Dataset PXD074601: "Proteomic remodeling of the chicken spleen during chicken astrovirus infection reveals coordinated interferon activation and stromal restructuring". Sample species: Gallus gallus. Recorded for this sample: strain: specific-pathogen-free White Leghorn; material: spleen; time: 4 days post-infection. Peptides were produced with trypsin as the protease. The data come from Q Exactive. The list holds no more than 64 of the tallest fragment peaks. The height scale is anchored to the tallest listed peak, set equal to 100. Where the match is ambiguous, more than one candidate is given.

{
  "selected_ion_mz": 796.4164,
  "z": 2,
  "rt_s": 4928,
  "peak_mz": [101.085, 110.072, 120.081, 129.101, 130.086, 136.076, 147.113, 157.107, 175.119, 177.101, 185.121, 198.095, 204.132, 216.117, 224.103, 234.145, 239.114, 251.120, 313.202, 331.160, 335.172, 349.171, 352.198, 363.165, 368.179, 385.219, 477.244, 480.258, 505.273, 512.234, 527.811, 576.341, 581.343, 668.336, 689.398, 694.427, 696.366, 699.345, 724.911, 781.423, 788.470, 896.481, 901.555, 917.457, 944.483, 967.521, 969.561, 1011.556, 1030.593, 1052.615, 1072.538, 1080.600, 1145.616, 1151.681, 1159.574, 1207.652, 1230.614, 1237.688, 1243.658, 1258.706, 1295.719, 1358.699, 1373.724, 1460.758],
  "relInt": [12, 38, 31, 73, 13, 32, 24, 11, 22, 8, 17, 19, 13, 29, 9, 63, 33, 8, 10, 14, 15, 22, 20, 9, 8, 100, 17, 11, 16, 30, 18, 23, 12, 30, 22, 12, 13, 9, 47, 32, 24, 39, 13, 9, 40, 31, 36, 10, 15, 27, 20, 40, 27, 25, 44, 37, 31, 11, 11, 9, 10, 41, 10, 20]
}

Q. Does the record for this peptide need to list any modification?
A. None.

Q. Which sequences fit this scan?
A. RLDPVISDAIYDSK
Conf.: very strong

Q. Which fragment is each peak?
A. 385.22 b3, 129.10 y1-H2O, 234.15 y2, 1358.70 b12, 1080.60 b10, 896.48 b8, 136.08 Y immonium, 967.52 b9, 512.23 y4, 1052.62 a10, 147.11 y1, 349.17 y3, 331.16 y3-H2O, 130.09 y1-NH3, 696.37 y6, 581.34 b5, 694.43 b6, 1243.66 b11
Further peaks fit a co-eluting peptide: ASGFASQYIYGSSVR, charge 2, m/z 796.89; its peaks: 175.12 y1, 363.17 b4, 505.27 y5, 668.34 y6, 781.42 y7, 944.48 y8, 1072.54 y9, 1159.57 y10, 1230.61 y11